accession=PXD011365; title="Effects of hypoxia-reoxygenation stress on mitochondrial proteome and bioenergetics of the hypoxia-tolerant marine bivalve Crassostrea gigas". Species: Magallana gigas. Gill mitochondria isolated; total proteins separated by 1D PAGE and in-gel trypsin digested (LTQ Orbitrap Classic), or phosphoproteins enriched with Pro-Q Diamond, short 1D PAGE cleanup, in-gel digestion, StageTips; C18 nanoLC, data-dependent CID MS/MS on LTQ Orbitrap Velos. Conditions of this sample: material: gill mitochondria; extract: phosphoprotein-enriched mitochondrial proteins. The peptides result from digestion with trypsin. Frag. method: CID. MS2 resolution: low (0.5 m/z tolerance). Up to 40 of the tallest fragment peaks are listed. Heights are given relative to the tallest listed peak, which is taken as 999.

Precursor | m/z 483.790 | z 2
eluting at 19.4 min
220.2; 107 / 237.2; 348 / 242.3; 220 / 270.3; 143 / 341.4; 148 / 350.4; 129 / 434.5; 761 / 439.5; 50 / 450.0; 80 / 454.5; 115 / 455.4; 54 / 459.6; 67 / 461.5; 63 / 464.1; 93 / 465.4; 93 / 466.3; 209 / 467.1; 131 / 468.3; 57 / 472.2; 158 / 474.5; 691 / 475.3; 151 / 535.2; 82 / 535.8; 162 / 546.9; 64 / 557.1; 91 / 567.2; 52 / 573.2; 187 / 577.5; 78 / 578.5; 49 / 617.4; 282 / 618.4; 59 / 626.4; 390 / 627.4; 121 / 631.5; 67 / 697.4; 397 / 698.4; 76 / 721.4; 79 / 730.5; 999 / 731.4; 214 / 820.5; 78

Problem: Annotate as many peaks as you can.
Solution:
m/z 617.4: y6
m/z 730.5: y7 +L
m/z 434.5: y8++ +H
m/z 237.2: b2 +VH
m/z 350.4: b3 +L
m/z 464.1: b4 +N
m/z 721.4: b7 +SAV
m/z 820.5: b8 +V
m/z 474.5: p-H2O++
m/z 618.4: y6 M+1
m/z 731.4: y7 M+1

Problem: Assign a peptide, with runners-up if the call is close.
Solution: VHLNSAVVK [0.99]